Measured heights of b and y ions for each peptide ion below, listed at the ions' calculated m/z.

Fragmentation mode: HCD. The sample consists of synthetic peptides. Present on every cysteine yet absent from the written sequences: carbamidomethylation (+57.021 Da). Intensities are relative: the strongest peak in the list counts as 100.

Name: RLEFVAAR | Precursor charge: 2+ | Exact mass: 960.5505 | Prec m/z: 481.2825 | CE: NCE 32
       mz    I(rel) assignment
-----------------------------
 175.1190       100      y(1)
 246.1561         6      y(2)
 270.1924         4      b(2)
 317.1932         6      y(3)
 323.1896         3    b(5)^2
 358.7081         4    b(6)^2
 399.2350        26      b(3)
 416.2616         8      y(4)
 546.3035        27      b(4)
 563.3300        39      y(5)
 645.3719        44      b(5)
 692.3726        45      y(6)
 716.4090        63      b(6)
 787.4461        45      b(7)
 805.4567        69      y(7)

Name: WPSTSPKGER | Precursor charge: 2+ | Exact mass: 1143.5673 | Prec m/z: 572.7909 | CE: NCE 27
       mz    I(rel) assignment
-----------------------------
 175.1190         7      y(1)
 284.1393         9      b(2)
 304.1616         1      y(2)
 337.1850         1    y(6)^2
 361.1830         3      y(3)
 371.1714         4      b(3)
 387.7089         1    y(7)^2
 431.2249        17    y(8)^2
 472.2191         2      b(4)
 479.7513       100    y(9)^2
 559.2511         3      b(5)
 586.3307        12      y(5)
 673.3628        10      y(6)
 774.4105        12      y(7)
 784.3988         2      b(7)
 861.4424        35      y(8)
 958.4952        28      y(9)
 970.4629         5      b(9)

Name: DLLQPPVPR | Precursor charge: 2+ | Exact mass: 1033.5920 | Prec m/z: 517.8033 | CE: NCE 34
       mz    I(rel) assignment
-----------------------------
 175.1190         6      y(1)
 229.1183        38      b(2)
 234.6501         2    y(4)^2
 272.1717         7      y(2)
 283.1765        14    y(5)^2
 342.2024        13      b(3)
 371.2401         1      y(3)
 468.2929         8      y(4)
 470.2609         1      b(4)
 565.3456       100      y(5)
 693.4042        15      y(6)
 806.4883         6      y(7)

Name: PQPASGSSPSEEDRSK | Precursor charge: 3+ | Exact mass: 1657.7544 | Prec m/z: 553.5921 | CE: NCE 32
       mz    I(rel) assignment
-----------------------------
 147.1128         2      y(1)
 195.6266         1    y(3)^2
 226.1186        55      b(2)
 234.1448         1      y(2)
 390.2459         6      y(3)
 394.2085         1      b(4)
 474.2251        19    y(8)^2
 505.2729         5      y(4)
 517.7411         3    y(9)^2
 538.2620         1      b(6)
 561.2571         2   y(10)^2
 589.7678         4   y(11)^2
 625.2940         2      b(7)
 633.2839        15   y(12)^2
 668.8024        10   y(13)^2
 712.3260         3      b(8)
 717.3288       100   y(14)^2
 763.3581         6      y(6)
 850.3901        11      y(7)
 947.4429        23      y(8)
1034.4749         7      y(9)
1121.5070         3     y(10)
1178.5284         3     y(11)
1265.5604         7     y(12)

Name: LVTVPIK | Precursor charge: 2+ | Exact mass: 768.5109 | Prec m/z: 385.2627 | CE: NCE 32
       mz    I(rel) assignment
-----------------------------
 147.1128        15      y(1)
 213.1598        12      b(2)
 260.1969         4      y(2)
 314.2074         1      b(3)
 357.2496       100      y(3)
 456.3181         5      y(4)
 557.3657        35      y(5)
 656.4341        12      y(6)

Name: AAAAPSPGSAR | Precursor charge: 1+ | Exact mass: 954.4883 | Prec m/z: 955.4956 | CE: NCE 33
       mz    I(rel) assignment
-----------------------------
 175.1190       100      y(1)
 214.1186        43      b(3)
 285.1557        31      b(4)
 469.2405        33      b(6)
 487.2623        71      y(5)
 671.3471        61      y(7)

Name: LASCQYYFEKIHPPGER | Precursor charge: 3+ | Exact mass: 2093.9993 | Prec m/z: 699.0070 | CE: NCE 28
       mz    I(rel) assignment
-----------------------------
 175.1190        15      y(1)
 185.1284        39      b(2)
 272.1605        10      b(3)
 278.1479        19    y(5)^2
 346.6774        14    y(6)^2
 403.2194         2    y(7)^2
 432.1911         2      b(4)
 458.2358         9      y(4)
 467.2669         9    y(8)^2
 531.7881         4    y(9)^2
 555.2885       100      y(5)
 560.2497         4      b(5)
 605.3224        23   y(10)^2
 686.8541        36   y(11)^2
 692.3475        29      y(6)
 768.3857        42   y(12)^2
 770.8663         7   b(12)^2
 805.4315         9      y(7)
 832.4150        28   y(13)^2
 912.4303        20   y(14)^2
 933.5265         4      y(8)
 955.9464        55   y(15)^2
 991.4649        19   y(16)^2
1062.5691         3      y(9)
1209.6375         4     y(10)
1403.6664         2     b(11)

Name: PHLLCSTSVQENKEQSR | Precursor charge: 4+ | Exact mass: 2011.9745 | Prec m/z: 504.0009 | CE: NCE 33
       mz    I(rel) assignment
-----------------------------
 175.1190        18      y(1)
 235.1190        80      b(2)
 262.1510        11      y(2)
 311.1625         6    b(5)^2
 324.1772         4    y(5)^2
 340.1686         3    y(8)^3
 348.2030        38      b(3)
 373.1914         8    y(9)^3
 381.1987        15    y(6)^2
 390.2096        24      y(3)
 445.7200        13    y(7)^2
 461.2871        43      b(4)
 498.2526        12    b(9)^2
 498.9172         4   b(13)^3
 509.7492        66    y(8)^2
 519.2521        31      y(4)
 559.2834        49    y(9)^2
 602.7994       100   y(10)^2
 621.3177        19      b(5)
 626.8032         9   b(11)^2
 647.3471        15      y(5)
 653.3233        27   y(11)^2
 696.8393        32   y(12)^2
 708.3497        10      b(6)
 761.3900        20      y(6)
 890.4326        20      y(7)
1018.4912        15      y(8)
1117.5596         4      y(9)

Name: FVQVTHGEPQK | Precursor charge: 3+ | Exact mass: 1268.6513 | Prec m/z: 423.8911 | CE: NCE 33
       mz    I(rel) assignment
-----------------------------
 147.1128        87      y(1)
 247.1441        22      b(2)
 348.1772        38    y(6)^2
 372.2242       100      y(3)
 375.2027        19      b(3)
 398.7010        42    y(7)^2
 448.2352        59    y(8)^2
 501.2667        33      y(4)
 512.2645        61    y(9)^2
 558.2882        67      y(5)
 561.7988        65   y(10)^2
 562.2802        41   b(10)^2
 695.3471        40      y(6)
 796.3948        66      y(7)
 895.4632        32      y(8)

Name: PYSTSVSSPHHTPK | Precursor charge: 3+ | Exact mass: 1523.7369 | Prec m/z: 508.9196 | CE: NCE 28
       mz    I(rel) assignment
-----------------------------
 147.1128         3      y(1)
 244.1656        14      y(2)
 261.1234        25      b(2)
 310.1692         1    y(5)^2
 345.2133         7      y(3)
 348.1554         6      b(3)
 358.6956        13    y(6)^2
 402.2116         4    y(7)^2
 445.7276         6    y(8)^2
 449.2031         2      b(4)
 482.2722         4      y(4)
 495.2618         5    y(9)^2
 522.2433         1   b(10)^2
 536.2351         4      b(5)
 538.7778        11   y(10)^2
 589.3016        15   y(11)^2
 590.7727         3   b(11)^2
 632.8177       100   y(12)^2
 635.3035         2      b(6)
 641.2966         6   b(12)^2
 689.8229         1   b(13)^2
 714.3493        47   y(13)^2
 716.3839        13      y(6)
 803.4158         6      y(7)
 890.4479        13      y(8)
 989.5163         2      y(9)
1043.4792         1     b(10)
1076.5483         3     y(10)
1177.5961         1     y(11)

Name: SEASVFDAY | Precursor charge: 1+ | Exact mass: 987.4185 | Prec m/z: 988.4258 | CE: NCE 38
       mz    I(rel) assignment
-----------------------------
 182.0812        14      y(1)
 217.0819       100      b(2)
 253.1183         8      y(2)
 288.1190        40      b(3)
 368.1452         2      y(3)
 375.1510        15      b(4)
 474.2195         2      b(5)

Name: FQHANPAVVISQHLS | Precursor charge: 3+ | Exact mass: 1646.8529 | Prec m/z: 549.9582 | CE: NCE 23
       mz    I(rel) assignment
-----------------------------
 106.0499       100      y(1)
 219.1339        11      y(2)
 286.1454         8    y(5)^2
 342.6874        13    y(6)^2
 348.1666        17    b(6)^2
 356.1928         7      y(3)
 383.6852        49    b(7)^2
 392.2216        16    y(7)^2
 433.2194        71    b(8)^2
 441.7558         8    y(8)^2
 482.7536        38    b(9)^2
 484.2514        11      y(4)
 571.2834        57      y(5)
 598.2732        13      b(5)
 684.3675        71      y(6)
 686.8702        17   y(13)^2
 766.3631        29      b(7)
 771.9124        16   b(14)^2
 783.4359        40      y(7)
 865.4315        45      b(8)
 882.5043        25      y(8)
 964.4999        11      b(9)

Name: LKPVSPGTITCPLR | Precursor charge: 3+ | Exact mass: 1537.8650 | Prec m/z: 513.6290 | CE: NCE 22
       mz    I(rel) assignment
-----------------------------
 175.1190         3      y(1)
 193.1315         3    y(3)^2
 242.1863        37      b(2)
 273.1469         7    y(4)^2
 311.6998         2    b(6)^2
 323.6707        32    y(5)^2
 340.2105         1    b(7)^2
 380.2127        13    y(6)^2
 385.2558        37      y(3)
 390.7343        14    b(8)^2
 430.7366         4    y(7)^2
 447.2764        15    b(9)^2
 497.8002        14   b(10)^2
 507.7737        18    y(9)^2
 525.3395         7      b(5)
 545.2864        47      y(4)
 551.2897         8   y(10)^2
 577.8156         6   b(11)^2
 600.8239         1   y(11)^2
 626.3419         1   b(12)^2
 646.3341       100      y(5)
 649.3503        42   y(12)^2
 679.4138         5      b(7)
 682.8840         1   b(13)^2
 713.3978         2   y(13)^2
 759.4182        11      y(6)
 780.4614        26      b(8)
 860.4658         1      y(7)
 893.5455        11      b(9)
 917.4873         2      y(8)
 994.5931         2     b(10)
1014.5401         2      y(9)
1101.5721         1     y(10)
1154.6238         1     b(11)